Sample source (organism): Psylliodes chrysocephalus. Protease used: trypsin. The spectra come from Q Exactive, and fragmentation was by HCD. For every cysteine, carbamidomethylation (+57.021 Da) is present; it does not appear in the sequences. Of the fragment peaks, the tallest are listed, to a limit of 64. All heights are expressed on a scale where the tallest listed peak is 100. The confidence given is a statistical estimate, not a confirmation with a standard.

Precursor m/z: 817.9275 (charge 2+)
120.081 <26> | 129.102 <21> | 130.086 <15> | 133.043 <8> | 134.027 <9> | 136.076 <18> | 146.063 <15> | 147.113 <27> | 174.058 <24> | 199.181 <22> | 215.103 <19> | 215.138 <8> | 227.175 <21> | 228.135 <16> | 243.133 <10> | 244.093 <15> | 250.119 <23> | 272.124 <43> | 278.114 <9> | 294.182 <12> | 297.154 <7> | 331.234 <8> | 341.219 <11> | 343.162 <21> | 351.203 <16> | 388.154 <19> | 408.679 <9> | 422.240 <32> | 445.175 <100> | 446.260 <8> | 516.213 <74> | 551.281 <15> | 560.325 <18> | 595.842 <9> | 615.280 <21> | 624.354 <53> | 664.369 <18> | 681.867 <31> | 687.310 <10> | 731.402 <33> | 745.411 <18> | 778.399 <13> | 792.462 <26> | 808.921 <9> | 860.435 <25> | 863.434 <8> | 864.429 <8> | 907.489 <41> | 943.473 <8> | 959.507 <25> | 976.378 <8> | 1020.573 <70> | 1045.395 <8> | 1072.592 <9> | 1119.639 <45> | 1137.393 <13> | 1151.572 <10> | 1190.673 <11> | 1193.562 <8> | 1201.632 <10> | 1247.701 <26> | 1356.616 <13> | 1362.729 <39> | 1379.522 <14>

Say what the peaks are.
147.113  y_1 +K
294.182  y_2 +F
351.203  y_3 +G
422.240  y_4 +A
551.281  y_5 +E
664.369  y_6 +L
792.462  y_7 +K
907.489  y_8 +D
1020.573  y_9 +L
1119.639  y_10 +V
560.325  y_10^2
1190.673  y_11 +A
595.842  y_11^2
1247.701  y_12 +G
624.354  y_12^2
1362.729  y_13 +D
681.867  y_13^2
731.402  y_14^2 +V
174.058  b_1 +[Acetyl]-M
388.154  b_3 +VD
445.175  b_4 +G
516.213  b_5 +A
615.280  b_6 +V
129.102  y_1-H2O
130.086  y_1-NH3
146.063  a_1
808.921  precursor-H2O^2
215.103  int VD
215.138  int LE-CO
228.135  int GAV
243.133  int LE
244.093  int DGA
272.124  int VDG
341.219  int GAVL
343.162  int VDGA
120.081  Imm-F

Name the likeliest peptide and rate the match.
[Acetyl]-MVDGAVLDKLEAGFK
Conf.: very high, 99%

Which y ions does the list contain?
y1, y2, y3, y4, y5, y6, y7, y8, y9, y10, y11, y12, y13 and y14.